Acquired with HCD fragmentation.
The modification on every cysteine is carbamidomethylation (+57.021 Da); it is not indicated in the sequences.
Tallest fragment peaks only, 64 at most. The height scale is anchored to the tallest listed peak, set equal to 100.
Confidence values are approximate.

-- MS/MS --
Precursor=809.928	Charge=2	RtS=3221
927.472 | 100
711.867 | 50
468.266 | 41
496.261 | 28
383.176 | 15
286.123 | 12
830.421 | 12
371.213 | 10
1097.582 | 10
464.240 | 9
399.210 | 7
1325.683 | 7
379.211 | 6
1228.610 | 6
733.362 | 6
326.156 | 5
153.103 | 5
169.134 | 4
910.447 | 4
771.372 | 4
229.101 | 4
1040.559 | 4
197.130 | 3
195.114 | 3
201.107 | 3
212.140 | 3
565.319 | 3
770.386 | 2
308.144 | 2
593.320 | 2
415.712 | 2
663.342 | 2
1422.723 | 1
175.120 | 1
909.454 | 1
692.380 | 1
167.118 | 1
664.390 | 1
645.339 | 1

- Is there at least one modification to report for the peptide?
  No, none to report.

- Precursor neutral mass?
  (m/z − 1.00728) × 2 = 1617.841 Da.

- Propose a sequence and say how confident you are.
  PVPPMGLPPPQEFGR
Posterior probability: 0.99
Also possible: none in contention

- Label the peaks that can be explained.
  y1 175.120
y3 379.211
y6 733.362
y7 830.421
y7^2 415.712
y8 927.472
y8^2 464.240
y9 1040.559
y10 1097.582
y11 1228.610
y12 1325.683
y12^2 663.342
y13 1422.723
y13^2 711.867
b2 197.130
b7 692.380
y8-H2O 909.454
y8-NH3 910.447
a2 169.134
a7 664.390
int. PP-CO 167.118
int. PP 195.114
int. PM-CO 201.107
int. PM 229.101
int. PMG 286.123
int. PPM 326.156
int. PPMG 383.176
int. PMGL 399.210
int. PPMGL 496.261

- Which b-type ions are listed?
  b2 and b7.

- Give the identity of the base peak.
  m/z 927.472 is identified as y8, representing the last 8 residues (PPPQEFGR), charge 1+.

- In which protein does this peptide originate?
  TBC1 domain family member 25 (TBC1D25, Q3MII6), residues 599 to 613.

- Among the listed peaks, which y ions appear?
  y1, y3, y6, y7, y8, y9, y10, y11, y12 and y13.